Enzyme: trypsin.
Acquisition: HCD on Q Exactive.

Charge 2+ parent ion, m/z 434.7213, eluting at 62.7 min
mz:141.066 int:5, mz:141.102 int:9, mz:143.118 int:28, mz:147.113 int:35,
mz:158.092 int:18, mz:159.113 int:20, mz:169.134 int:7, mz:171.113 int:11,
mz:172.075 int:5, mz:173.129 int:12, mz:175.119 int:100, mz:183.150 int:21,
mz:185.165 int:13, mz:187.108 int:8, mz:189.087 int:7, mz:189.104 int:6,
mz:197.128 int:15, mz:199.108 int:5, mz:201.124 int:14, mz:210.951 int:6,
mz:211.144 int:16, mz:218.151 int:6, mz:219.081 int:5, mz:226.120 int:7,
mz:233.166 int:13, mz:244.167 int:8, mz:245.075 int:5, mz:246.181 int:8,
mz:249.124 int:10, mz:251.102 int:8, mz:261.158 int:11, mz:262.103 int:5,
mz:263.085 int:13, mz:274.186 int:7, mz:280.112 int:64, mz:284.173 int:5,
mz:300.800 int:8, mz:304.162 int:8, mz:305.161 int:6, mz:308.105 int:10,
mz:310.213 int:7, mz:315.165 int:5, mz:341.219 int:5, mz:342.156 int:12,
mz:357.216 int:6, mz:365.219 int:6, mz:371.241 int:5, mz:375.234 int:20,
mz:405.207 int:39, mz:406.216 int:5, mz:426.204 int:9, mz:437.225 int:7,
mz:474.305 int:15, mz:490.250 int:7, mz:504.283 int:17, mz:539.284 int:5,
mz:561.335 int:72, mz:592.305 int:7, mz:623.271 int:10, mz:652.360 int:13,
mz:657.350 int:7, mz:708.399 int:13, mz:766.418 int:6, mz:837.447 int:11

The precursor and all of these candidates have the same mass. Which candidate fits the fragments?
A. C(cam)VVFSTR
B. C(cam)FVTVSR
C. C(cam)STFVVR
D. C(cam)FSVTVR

Option D: C(cam)FSVTVR.

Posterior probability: 0.99
Assigned peaks: 158.092: y1-NH3, 175.119: y1, 274.186: y2, 280.112: a2, 308.105: b2, 375.234: y3, 426.204: precursor-NH3++, 474.305: y4, 561.335: y5, 708.399: y6